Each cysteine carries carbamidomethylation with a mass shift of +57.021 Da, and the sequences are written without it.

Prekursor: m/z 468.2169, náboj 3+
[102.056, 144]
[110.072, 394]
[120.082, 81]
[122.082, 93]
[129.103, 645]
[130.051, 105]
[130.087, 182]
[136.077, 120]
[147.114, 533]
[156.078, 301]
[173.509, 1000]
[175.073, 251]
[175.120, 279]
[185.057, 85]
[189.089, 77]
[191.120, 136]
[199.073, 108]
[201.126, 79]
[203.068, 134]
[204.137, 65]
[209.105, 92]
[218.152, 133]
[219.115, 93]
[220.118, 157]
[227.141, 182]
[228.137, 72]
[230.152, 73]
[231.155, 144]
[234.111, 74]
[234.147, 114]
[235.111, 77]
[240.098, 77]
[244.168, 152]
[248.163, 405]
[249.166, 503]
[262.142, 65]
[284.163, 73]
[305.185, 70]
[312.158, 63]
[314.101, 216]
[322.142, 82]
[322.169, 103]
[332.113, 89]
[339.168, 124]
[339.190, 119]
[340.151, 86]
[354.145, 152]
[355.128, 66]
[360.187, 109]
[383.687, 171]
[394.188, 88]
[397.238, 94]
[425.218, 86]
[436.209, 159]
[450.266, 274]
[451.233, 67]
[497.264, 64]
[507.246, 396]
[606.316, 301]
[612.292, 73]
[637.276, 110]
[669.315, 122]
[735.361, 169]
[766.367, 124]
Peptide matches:
1) HAGQENPGDNAHR, 90%
Formula: C55H83N23O21 | Theoretical neutral mass: 1401.6134 Da | Error: +11.0 ppm | Intensity explained: 15% | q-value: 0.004 | Protein match: Homocysteine/cysteine synthase (MET17, P06106) | Location: 11-23 | Protein's organism: Saccharomyces cerevisiae | Cleavage: one end was not made by the enzyme
Assigned peaks:
175.120  y1
497.264  y4
612.292  y5
669.315  y6
766.367  y7
383.687  y7²⁺
209.105  b2
394.188  b4
637.276  b6
102.056  immonium E
110.072  immonium H

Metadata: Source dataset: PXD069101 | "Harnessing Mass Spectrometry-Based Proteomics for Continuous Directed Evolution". Origin (species): Saccharomyces cerevisiae. Sample conditions: method: nano C18 LC, Orbitrap Fusion DDA, label-free. Enzymatic digestion was performed using trypsin. Fragmentation method: HCD.